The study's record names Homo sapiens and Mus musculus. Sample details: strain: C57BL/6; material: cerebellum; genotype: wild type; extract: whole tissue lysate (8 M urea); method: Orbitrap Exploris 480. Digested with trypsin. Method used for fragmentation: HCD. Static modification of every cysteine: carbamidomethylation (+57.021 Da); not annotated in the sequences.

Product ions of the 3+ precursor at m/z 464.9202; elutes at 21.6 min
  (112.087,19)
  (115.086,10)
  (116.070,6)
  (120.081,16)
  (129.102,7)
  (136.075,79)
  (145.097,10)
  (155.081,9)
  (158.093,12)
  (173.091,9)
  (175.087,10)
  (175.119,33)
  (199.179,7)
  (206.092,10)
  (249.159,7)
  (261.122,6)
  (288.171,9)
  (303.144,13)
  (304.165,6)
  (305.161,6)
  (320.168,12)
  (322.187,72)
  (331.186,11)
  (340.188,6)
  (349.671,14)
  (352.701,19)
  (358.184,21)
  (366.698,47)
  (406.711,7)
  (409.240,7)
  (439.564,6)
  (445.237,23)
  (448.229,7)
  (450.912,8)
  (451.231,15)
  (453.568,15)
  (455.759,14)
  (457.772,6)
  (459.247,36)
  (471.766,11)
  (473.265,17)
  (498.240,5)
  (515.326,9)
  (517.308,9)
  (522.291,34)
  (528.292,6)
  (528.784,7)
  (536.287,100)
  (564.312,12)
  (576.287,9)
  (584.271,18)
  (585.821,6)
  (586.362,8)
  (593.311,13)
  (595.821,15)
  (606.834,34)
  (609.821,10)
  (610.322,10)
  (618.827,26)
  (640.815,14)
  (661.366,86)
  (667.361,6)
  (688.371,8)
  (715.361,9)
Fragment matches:
112.087 → imm. R-17
120.081 → imm. F
136.075 → imm. Y
158.093 → y1-17
175.119 → y1
303.144 → b2-17
305.161 → y2-17
320.168 → b2
322.187 → y2
331.186 → y5(2+)
340.188 → int. PLE
358.184 → b5-17(2+)
366.698 → b5(2+)
406.711 → b6-17(2+)
409.240 → y6(2+)
448.229 → b3
451.231 → y3
459.247 → prec-17(3+)
471.766 → b7(2+)
473.265 → y7(2+)
528.292 → y8-18(2+)
528.784 → y8-17(2+)
536.287 → b8(2+)
564.312 → y4
576.287 → b4
606.834 → y9-17(2+)
609.821 → b9(2+)
610.322 → b9(2+) 13C
661.366 → y5
715.361 → b5-17
Top hit: YRQQRPLEFR (confidence 99%)
Mods: none; Molecular formula: C62H97N21O16; Monoisotopic mass: 1391.7422 Da; Error: -2.5 ppm; Intensity explained: 65%; Source protein: Myeloid leukemia factor 2 (Mlf2, Q99KX1); Neutral mass: 1391.739 Da